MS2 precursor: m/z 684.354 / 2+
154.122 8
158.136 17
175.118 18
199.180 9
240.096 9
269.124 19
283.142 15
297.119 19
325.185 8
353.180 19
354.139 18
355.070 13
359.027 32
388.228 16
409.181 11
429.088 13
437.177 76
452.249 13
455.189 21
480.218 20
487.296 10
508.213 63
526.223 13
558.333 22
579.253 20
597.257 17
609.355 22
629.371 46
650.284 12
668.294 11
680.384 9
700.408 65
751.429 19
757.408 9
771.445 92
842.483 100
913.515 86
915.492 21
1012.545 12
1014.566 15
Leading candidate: [Gln->pyro-Glu]-QGGAGTAAAAAAVAAAR (99%)
Elemental formula: C56H94N20O20; Calculated monoisotopic mass: 1366.6953 Da; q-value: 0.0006; Protein match: Uncharacterized protein (CHLRE_02g076150v5, A0A2K3E074); Location: 164-180; Organism: Chlamydomonas reinhardtii; Order not shown by the fragments: Q1-A4
Peak labels:
y1	175.118
a4	269.124
b4	297.119
b5	354.139
y4	388.228
b6-H2O	437.177
b6	455.189
y5	487.296
b7-H2O	508.213
b7	526.223
y6	558.333
b8-H2O	579.253
b8	597.257
y7	629.371
b9-H2O	650.284
b9	668.294
y8	700.408
y9	771.445
y10	842.483
y11	913.515
y12	1014.566

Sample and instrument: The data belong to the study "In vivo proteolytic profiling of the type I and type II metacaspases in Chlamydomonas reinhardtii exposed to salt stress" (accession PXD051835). Organism of origin: Chlamydomonas reinhardtii. The sample was digested using trypsin. The instrument was Q Exactive HF.